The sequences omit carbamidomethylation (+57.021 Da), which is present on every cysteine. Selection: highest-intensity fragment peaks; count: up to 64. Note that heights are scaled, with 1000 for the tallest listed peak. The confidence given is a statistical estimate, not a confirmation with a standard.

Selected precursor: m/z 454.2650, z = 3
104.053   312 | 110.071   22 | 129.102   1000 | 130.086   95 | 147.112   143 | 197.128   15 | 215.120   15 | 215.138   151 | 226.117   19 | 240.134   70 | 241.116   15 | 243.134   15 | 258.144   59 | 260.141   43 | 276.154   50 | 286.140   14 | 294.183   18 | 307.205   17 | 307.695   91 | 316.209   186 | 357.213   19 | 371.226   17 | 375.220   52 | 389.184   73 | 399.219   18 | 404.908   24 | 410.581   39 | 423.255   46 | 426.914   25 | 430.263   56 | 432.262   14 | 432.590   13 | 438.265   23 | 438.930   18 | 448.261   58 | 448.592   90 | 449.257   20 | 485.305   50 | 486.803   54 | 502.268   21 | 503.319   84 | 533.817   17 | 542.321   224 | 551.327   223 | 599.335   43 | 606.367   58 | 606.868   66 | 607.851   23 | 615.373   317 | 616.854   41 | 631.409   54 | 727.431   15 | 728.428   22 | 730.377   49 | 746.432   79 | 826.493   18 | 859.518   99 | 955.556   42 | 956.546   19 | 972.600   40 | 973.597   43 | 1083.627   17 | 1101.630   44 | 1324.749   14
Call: MKEILDKKVEK [confident, 99%]
Chemical formula: C60H109N15O18S
Monoisotopic mass: 1359.7796 Da
Precursor mass error: -4.7 ppm
Cleavages seen: 10 of 10
Observed mass: 1359.773 Da
Order not shown by the fragments: none
Assignments: 129.102 is y1-H2O, 615.373 is y10++, 104.053 is immonium M, 542.321 is y9-H2O++, 551.327 is y9++, 316.209 is y5++, 215.138 is int EI-CO, 147.112 is y1, 859.518 is y7, 130.086 is y1-NH3, 307.695 is y5-NH3++, 448.592 is parent-NH3+++, 503.319 is y4, 746.432 is y6, 389.184 is b3, 606.868 is y10-NH3++, 258.144 is y2-H2O, 606.367 is y10-H2O++, 448.261 is parent-H2O+++, 430.263 is y7++, 631.409 is y5, 486.803 is y8++, 375.220 is y3, 276.154 is y2, 485.305 is y4-H2O, 730.377 is b6, 599.335 is b10-NH3++, 260.141 is b2, 973.597 is y8 iso1, 972.600 is y8, 728.428 is y6-H2O, 502.268 is b4, 357.213 is y3-H2O, 371.226 is int KEI, 1083.627 is y9-H2O, 307.205 is y5-H2O++, 243.134 is int EI

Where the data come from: This sample is of Homo sapiens origin. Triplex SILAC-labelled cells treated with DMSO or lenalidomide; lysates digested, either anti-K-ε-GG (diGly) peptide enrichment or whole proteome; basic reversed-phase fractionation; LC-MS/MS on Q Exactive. Fragmentation method: HCD.